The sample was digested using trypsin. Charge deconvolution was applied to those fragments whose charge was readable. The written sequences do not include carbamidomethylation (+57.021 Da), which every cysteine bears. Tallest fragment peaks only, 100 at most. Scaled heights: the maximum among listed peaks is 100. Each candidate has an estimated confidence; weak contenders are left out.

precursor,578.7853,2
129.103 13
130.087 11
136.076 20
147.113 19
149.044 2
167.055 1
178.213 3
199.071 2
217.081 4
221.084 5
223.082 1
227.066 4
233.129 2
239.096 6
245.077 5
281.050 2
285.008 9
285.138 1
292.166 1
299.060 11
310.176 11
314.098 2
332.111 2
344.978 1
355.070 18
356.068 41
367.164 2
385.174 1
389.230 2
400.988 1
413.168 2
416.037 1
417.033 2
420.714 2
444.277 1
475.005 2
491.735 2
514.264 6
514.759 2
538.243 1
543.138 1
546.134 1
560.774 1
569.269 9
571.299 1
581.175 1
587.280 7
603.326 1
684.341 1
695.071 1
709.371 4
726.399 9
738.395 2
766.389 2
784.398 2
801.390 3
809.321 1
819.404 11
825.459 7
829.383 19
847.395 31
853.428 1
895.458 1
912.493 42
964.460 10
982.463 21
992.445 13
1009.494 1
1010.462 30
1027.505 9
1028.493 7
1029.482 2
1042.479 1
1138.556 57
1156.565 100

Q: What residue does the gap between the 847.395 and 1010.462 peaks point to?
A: A difference of 163.067 is observed; it matches tyrosine (Y), residue mass 163.063.

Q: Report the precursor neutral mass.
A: The m/z less the proton mass (1.00728), all multiplied by 2, is 1155.556 Da.

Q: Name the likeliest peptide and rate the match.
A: EDSVRPYYK
Posterior probability: 99%

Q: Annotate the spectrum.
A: precursor 1156.565, y7 912.493, b7 847.395, b8 1010.462, a8 982.463, Imm-Y 136.076, b7-H2O 829.383, y1 147.113, y1-H2O 129.103, b8-H2O 992.445, a7 819.404, y1-NH3 130.087, y2 310.176, b5-H2O 569.269, y5 726.399, b5 587.280, y6 825.459, y8++ 514.264, b2 245.077, b2-H2O 227.066, a2 217.081, y5-NH3 709.371, b3-H2O 314.098, b4-H2O 413.168, b3 332.111, b5-H2O++ 285.138, b6 684.341, y2-H2O 292.166, y7-NH3 895.458

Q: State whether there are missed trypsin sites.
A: There are none.